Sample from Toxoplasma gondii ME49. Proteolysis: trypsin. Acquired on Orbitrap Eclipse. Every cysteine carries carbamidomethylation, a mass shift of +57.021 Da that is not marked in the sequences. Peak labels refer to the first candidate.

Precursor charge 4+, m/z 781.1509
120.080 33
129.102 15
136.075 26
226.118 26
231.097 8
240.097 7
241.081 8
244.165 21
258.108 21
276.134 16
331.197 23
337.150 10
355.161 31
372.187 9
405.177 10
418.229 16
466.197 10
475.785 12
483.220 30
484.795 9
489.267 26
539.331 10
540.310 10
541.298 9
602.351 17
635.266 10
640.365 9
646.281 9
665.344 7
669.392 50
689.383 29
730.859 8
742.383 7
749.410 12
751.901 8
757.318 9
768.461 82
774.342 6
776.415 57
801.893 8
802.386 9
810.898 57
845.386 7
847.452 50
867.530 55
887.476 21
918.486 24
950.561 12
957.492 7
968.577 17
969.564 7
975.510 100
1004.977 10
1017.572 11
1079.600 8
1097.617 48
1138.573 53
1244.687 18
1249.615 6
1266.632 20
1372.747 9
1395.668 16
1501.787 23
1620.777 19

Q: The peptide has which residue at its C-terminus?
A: It is lysine (K).

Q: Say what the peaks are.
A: 244.165 y2, 331.197 y3, 418.229 y4, 489.267 y5, 602.351 y6, 689.383 y7, 776.415 y8, 847.452 y9, 918.486 y10, 975.510 y11, 1138.573 y12, 1266.632 y13, 1395.668 y14, 1620.777 y16, 810.898 y16^2, 669.392 b7, 768.461 b8, 867.530 b9, 968.577 b10, 484.795 b10^2, 1097.617 b11, 1244.687 b12, 1372.747 b13, 1501.787 b14, 129.102 y1-18, 957.492 y11-18, 1249.615 y13-17, 801.893 y16-18^2, 802.386 y16-17^2, 950.561 b10-18, 475.785 b10-18^2, 1079.600 b11-18, 540.310 b11-18^2, 226.118 internal-PQ, 231.097 internal-TE, 240.097 internal-QE-18, 258.108 internal-QE, 276.134 internal-FQ, 337.150 internal-QEP-18, 355.161 internal-QEP, 405.177 internal-EFQ, 483.220 internal-QEPQ, 541.298 internal-PSLSGV, 646.281 internal-PQEQY, 120.080 immonium F, 136.075 immonium Y

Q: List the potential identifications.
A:
  KPSLSGVVVTEFQEPQEQYGAASSLASSPK, 0.99

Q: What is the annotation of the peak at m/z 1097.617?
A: m/z 1097.617 represents b11, namely the first 11 residues (KPSLSGVVVTE), charge 1+.